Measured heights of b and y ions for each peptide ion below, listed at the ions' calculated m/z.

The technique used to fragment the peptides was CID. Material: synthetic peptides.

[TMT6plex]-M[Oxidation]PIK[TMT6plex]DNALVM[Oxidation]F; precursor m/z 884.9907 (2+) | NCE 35
m=313.122;h=1200 y2,
m=377.206;h=1400 b1,
m=412.190;h=700 y3,
m=525.274;h=200 y4,
m=530.317;h=5200 b5++,
m=587.342;h=900 b3,
m=591.823;h=600 y8++,
m=596.311;h=300 y5,
m=622.857;h=1400 b7++,
m=648.365;h=1300 y9++,
m=679.399;h=7201 b8++,
m=696.892;h=8798 y10++,
m=710.354;h=2199 y6,
m=728.934;h=9999 b9++,
m=802.451;h=7299 b10++,
m=825.381;h=700 y7,
m=944.600;h=800 b4,
m=1059.627;h=4199 b5,
m=1173.670;h=300 b6,
m=1182.639;h=800 y8,
m=1244.707;h=300 b7,
m=1357.791;h=700 b8,
m=1392.776;h=3100 y10,
m=1456.860;h=600 b9

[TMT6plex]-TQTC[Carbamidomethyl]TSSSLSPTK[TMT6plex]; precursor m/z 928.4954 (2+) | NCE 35
m=331.218;h=1666 b1,
m=376.276;h=7499 y1,
m=431.266;h=555 y6++,
m=459.276;h=1666 b2,
m=477.323;h=1389 y2,
m=560.324;h=1111 b3,
m=568.822;h=278 y9++,
m=574.376;h=9999 y3,
m=648.837;h=555 y10++,
m=661.408;h=6386 y4,
m=699.361;h=555 y11++,
m=720.355;h=1944 b4,
m=763.390;h=833 y12++,
m=774.492;h=1666 y5,
m=821.402;h=2778 b5,
m=861.524;h=3889 y6,
m=908.435;h=5556 b6,
m=948.556;h=8334 y7,
m=995.467;h=2221 b7,
m=1035.588;h=2221 y8,
m=1082.499;h=1666 b8,
m=1136.636;h=2221 y9,
m=1195.583;h=2778 b9,
m=1282.615;h=6943 b10,
m=1296.667;h=1944 y10,
m=1379.667;h=278 b11,
m=1397.714;h=1389 y11,
m=1480.715;h=2778 b12,
m=1525.773;h=1389 y12

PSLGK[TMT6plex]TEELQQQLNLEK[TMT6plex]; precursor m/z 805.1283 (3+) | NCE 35
m=376.276;h=5122 y1,
m=471.777;h=732 b7++,
m=487.298;h=975 y6++,
m=505.318;h=6586 y2,
m=536.298;h=732 b8++,
m=551.327;h=244 y7++,
m=592.840;h=975 b9++,
m=615.356;h=732 y8++,
m=618.402;h=5122 y3,
m=656.869;h=2439 b10++,
m=671.898;h=1219 y9++,
m=712.456;h=1950 b5,
m=720.898;h=2683 b11++,
m=732.445;h=9999 y4,
m=736.420;h=488 y10++,
m=784.928;h=7319 b12++,
m=813.503;h=732 b6,
m=841.470;h=5854 b13++,
m=845.529;h=4877 y5,
m=851.465;h=732 y12++,
m=898.491;h=3659 b14++,
m=942.546;h=1708 b7,
m=955.033;h=5610 b15++,
m=973.588;h=3415 y6,
m=1019.555;h=4633 b16++,
m=1030.094;h=244 y13++,
m=1058.604;h=975 y14++,
m=1071.588;h=1463 b8,
m=1101.646;h=1950 y7,
m=1115.146;h=244 y15++,
m=1158.662;h=244 y16++,
m=1184.672;h=1708 b9,
m=1229.705;h=732 y8,
m=1312.731;h=1463 b10,
m=1440.790;h=732 b11

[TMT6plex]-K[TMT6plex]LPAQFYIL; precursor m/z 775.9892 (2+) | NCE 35
m=434.805;h=200 b4++,
m=498.834;h=900 b5++,
m=572.368;h=3601 b6++,
m=587.428;h=300 b1,
m=653.900;h=9999 b7++,
m=700.512;h=600 b2,
m=710.442;h=8500 b8++,
m=754.413;h=300 y6,
m=851.466;h=200 y7,
m=868.602;h=100 b4,
m=996.661;h=300 b5,
m=1143.729;h=200 b6,
m=1306.792;h=200 b7

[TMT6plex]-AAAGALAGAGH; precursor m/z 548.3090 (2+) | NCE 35
m=156.077;h=800 y1,
m=213.098;h=2800 y2,
m=284.135;h=700 y3,
m=301.207;h=500 b1,
m=341.157;h=2600 y4,
m=372.244;h=500 b2,
m=412.194;h=2199 y5,
m=443.282;h=700 b3,
m=500.303;h=700 b4,
m=525.278;h=3999 y6,
m=571.340;h=3300 b5,
m=596.315;h=100 y7,
m=653.337;h=400 y8,
m=684.424;h=4799 b6,
m=724.374;h=400 y9,
m=755.461;h=5297 b7,
m=795.411;h=400 y10,
m=812.483;h=3200 b8,
m=883.520;h=6601 b9,
m=940.541;h=9999 b10

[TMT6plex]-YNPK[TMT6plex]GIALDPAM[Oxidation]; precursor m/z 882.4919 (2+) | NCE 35
m=334.143;h=200 y3,
m=507.276;h=200 b2,
m=566.350;h=200 b6++,
m=601.869;h=400 b7++,
m=658.411;h=400 b8++,
m=715.924;h=9999 b9++,
m=764.450;h=100 b10++,
m=799.969;h=800 b11++,
m=1131.693;h=200 b6,
m=1202.730;h=100 b7,
m=1315.814;h=200 b8,
m=1430.841;h=600 b9

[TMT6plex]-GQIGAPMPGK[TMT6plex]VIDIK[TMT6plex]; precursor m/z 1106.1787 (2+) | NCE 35
m=376.276;h=1200 y1,
m=415.250;h=1600 b2,
m=489.360;h=5497 y2,
m=528.334;h=1300 b3,
m=585.356;h=2800 b4,
m=604.387;h=1100 y3,
m=656.393;h=4099 b5,
m=664.439;h=1200 y8++,
m=698.413;h=500 b10++,
m=717.471;h=600 y4,
m=747.947;h=600 b11++,
m=753.446;h=700 b6,
m=778.486;h=2199 y10++,
m=804.489;h=1000 b12++,
m=814.005;h=600 y11++,
m=816.539;h=600 y5,
m=842.515;h=1000 y12++,
m=862.003;h=9999 b13++,
m=884.486;h=3501 b7,
m=899.057;h=600 y13++,
m=918.544;h=1600 b14++,
m=963.087;h=300 y14++,
m=1038.560;h=200 b9,
m=1173.797;h=300 y6,
m=1230.819;h=300 y7,
m=1327.871;h=5297 y8,
m=1395.818;h=900 b10,
m=1458.912;h=300 y9,
m=1494.887;h=900 b11,
m=1555.965;h=6098 y10,
m=1607.971;h=1400 b12,
m=1627.002;h=800 y11,
m=1684.023;h=2199 y12,
m=1722.998;h=6201 b13,
m=1797.107;h=500 y13,
m=1836.082;h=1000 b14

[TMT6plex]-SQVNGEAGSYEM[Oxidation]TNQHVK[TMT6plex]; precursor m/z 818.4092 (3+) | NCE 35
m=376.276;h=9999 y1,
m=427.756;h=1999 y5++,
m=445.261;h=1999 b2,
m=475.344;h=6998 y2,
m=478.280;h=1999 y6++,
m=544.329;h=1999 b3,
m=551.797;h=2998 y7++,
m=612.403;h=7996 y3,
m=616.319;h=1999 y8++,
m=658.372;h=1999 b4,
m=715.394;h=999 b5,
m=740.462;h=2998 y4,
m=741.366;h=1999 y10++,
m=769.877;h=1999 y11++,
m=805.396;h=1999 y12++,
m=844.436;h=5000 b6,
m=854.505;h=1999 y5,
m=898.428;h=999 y14++,
m=915.473;h=3998 b7,
m=955.552;h=1999 y6,
m=972.495;h=1999 b8,
m=989.942;h=3998 b16++,
m=1004.983;h=999 y16++,
m=1039.476;h=5997 b17++,
m=1059.527;h=1999 b9,
m=1069.013;h=999 y17++,
m=1102.588;h=999 y7,
m=1222.590;h=1999 b10,
m=1351.633;h=2998 b11,
m=1481.726;h=999 y10

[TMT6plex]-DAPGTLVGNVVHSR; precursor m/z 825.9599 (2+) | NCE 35
m=262.151;h=833 y2,
m=345.197;h=5834 b1,
m=399.210;h=833 y3,
m=416.234;h=3610 b2,
m=498.278;h=833 y4,
m=513.287;h=278 b3,
m=570.308;h=833 b4,
m=597.347;h=833 y5,
m=618.346;h=833 y12++,
m=653.865;h=1111 y13++,
m=671.356;h=1389 b5,
m=695.388;h=2221 b12++,
m=711.390;h=555 y6,
m=738.904;h=1111 b13++,
m=768.411;h=3889 y7,
m=784.440;h=3610 b6,
m=867.480;h=2221 y8,
m=883.509;h=1944 b7,
m=940.530;h=555 b8,
m=980.564;h=1666 y9,
m=1054.573;h=1111 b9,
m=1081.611;h=1111 y10,
m=1138.633;h=1389 y11,
m=1153.641;h=1666 b10,
m=1235.686;h=9999 y12,
m=1252.710;h=1944 b11,
m=1306.723;h=5834 y13,
m=1389.769;h=278 b12,
m=1476.801;h=833 b13

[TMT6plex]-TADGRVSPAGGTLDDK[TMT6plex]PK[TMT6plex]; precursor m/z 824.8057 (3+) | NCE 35
m=331.218;h=600 b1,
m=365.706;h=200 b5++,
m=376.276;h=3100 y1,
m=402.255;h=500 b2,
m=415.797;h=9999 y3++,
m=458.756;h=400 b7++,
m=473.328;h=7099 y2,
m=517.282;h=5698 b3,
m=530.824;h=400 y5++,
m=542.801;h=300 b9++,
m=571.312;h=400 b10++,
m=574.303;h=300 b4,
m=587.366;h=300 y6++,
m=599.823;h=200 b11++,
m=637.890;h=500 y7++,
m=650.346;h=600 b12++,
m=666.400;h=200 y8++,
m=706.888;h=400 b13++,
m=730.405;h=800 b5,
m=764.402;h=8100 b14++,
m=778.956;h=1800 y11++,
m=829.473;h=300 b6,
m=830.586;h=1999 y3,
m=872.006;h=400 y13++,
m=916.505;h=400 b7,
m=945.613;h=2600 y4,
m=950.057;h=100 y14++,
m=978.568;h=6801 y15++,
m=1000.544;h=2300 b16++,
m=1013.558;h=200 b8,
m=1036.081;h=300 y16++,
m=1049.071;h=200 b17++,
m=1060.640;h=300 y5,
m=1071.600;h=400 y17++,
m=1084.595;h=400 b9,
m=1141.616;h=500 b10,
m=1173.724;h=200 y6,
m=1274.772;h=200 y7,
m=1388.815;h=100 y9,
m=1412.770;h=100 b13,
m=1527.797;h=1700 b14,
m=1556.905;h=200 y11,
m=1642.823;h=2400 b15,
m=1643.937;h=1600 y12

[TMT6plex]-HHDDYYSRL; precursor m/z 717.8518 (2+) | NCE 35
m=367.229;h=1899 b1,
m=367.675;h=300 b4++,
m=375.235;h=200 y3,
m=449.206;h=500 b5++,
m=466.211;h=100 y7++,
m=504.288;h=1100 b2,
m=530.738;h=700 b6++,
m=534.741;h=300 y8++,
m=538.298;h=500 y4,
m=574.254;h=400 b7++,
m=619.315;h=7099 b3,
m=652.305;h=2700 b8++,
m=701.362;h=9999 y5,
m=734.342;h=7201 b4,
m=816.389;h=5800 y6,
m=897.405;h=500 b5,
m=931.416;h=900 y7,
m=1060.469;h=500 b6,
m=1068.474;h=3000 y8

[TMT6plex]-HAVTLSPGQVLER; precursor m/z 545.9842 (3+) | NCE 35
m=175.119;h=300 y1,
m=269.171;h=200 b3++,
m=304.162;h=300 y2,
m=319.695;h=900 b4++,
m=322.690;h=100 y5++,
m=367.229;h=2700 b1,
m=376.237;h=2600 b5++,
m=399.727;h=7299 y7++,
m=417.246;h=800 y3,
m=419.753;h=9999 b6++,
m=438.266;h=500 b2,
m=443.243;h=4099 y8++,
m=468.279;h=3601 b7++,
m=496.790;h=800 b8++,
m=499.785;h=1500 y9++,
m=516.314;h=1000 y4,
m=537.335;h=4799 b3,
m=560.819;h=600 b9++,
m=610.353;h=800 b10++,
m=638.382;h=900 b4,
m=644.373;h=900 y5,
m=666.896;h=400 b11++,
m=701.394;h=1100 y6,
m=731.417;h=900 b12++,
m=751.466;h=1100 b5,
m=798.447;h=8197 y7,
m=838.498;h=2900 b6,
m=885.479;h=1800 y8,
m=1099.611;h=100 y10